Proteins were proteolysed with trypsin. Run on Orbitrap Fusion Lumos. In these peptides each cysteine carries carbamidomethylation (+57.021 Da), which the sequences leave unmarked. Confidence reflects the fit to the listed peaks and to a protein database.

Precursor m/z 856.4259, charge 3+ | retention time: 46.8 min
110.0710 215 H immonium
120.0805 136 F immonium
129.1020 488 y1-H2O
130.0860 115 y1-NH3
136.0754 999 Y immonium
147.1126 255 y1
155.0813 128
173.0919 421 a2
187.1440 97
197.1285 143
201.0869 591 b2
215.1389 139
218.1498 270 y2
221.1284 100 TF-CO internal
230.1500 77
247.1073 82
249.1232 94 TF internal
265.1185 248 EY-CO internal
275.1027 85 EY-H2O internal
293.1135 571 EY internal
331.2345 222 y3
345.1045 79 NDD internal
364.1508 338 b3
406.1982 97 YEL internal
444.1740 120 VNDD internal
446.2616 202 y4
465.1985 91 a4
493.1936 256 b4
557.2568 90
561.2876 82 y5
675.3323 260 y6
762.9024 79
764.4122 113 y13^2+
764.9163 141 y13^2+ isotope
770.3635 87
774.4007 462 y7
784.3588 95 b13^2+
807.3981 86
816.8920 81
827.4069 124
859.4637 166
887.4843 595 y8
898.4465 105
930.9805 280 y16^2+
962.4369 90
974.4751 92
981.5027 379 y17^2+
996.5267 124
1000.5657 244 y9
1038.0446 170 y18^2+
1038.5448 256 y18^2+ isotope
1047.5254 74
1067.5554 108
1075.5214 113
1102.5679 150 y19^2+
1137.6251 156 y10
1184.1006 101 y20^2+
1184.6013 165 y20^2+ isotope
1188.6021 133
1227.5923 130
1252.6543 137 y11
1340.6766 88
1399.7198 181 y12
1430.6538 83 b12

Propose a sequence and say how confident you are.
AEYELTFADKFDHIIVNDDLAK 0.99
Probable co-eluting peptide: LTTKENELLALLCAHSNEILQR/3 at m/z 856.13, with 215.1389 -> b2, 859.4637 -> y7, 996.5267 -> y8, 1067.5554 -> y9, 1227.5923 -> y10, 1340.6766 -> y11